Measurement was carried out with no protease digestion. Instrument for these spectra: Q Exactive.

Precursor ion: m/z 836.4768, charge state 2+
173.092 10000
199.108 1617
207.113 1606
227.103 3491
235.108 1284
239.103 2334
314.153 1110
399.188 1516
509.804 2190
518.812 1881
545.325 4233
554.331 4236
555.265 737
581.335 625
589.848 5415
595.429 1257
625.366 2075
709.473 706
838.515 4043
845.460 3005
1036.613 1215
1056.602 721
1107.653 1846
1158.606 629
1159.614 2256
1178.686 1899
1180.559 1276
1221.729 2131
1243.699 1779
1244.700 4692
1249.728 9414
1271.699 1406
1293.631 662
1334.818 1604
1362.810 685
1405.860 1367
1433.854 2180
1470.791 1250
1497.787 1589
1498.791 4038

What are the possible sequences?
VLRIINEPTAAAIAYG - almost certain

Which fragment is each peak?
[(173.092, "internal TA"), (1249.728, "b(12)"), (589.848, "b(11)++"), (554.331, "b(10)++"), (545.325, "b(10)-H2O++"), (838.515, "b(7)"), (227.103, "internal EP"), (239.103, "y(2)"), (509.804, "b(9)-H2O++"), (1433.854, "b(14)"), (1221.729, "a(12)"), (625.366, "b(12)++"), (1178.686, "b(11)"), (518.812, "b(9)++"), (1107.653, "b(10)"), (199.108, "internal PT"), (207.113, "internal AY-CO"), (1334.818, "a(13)"), (399.188, "internal EPTA"), (1405.860, "a(14)"), (235.108, "internal AY"), (595.429, "b(5)"), (1036.613, "b(9)"), (709.473, "b(6)"), (1362.810, "b(13)"), (581.335, "b(11)-NH3++")]

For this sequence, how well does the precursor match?
Calculated m/z 836.4751 implies an error of +2.1 ppm.

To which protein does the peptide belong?
Heat shock 70 kDa protein 1-like (Hspa1l, P16627, Mus musculus), residues 171 to 186; it is shared, with other genes numbering 9.

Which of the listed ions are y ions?
y2.

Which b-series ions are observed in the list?
b5, b6, b7, b9, b10, b11, b12, b13 and b14.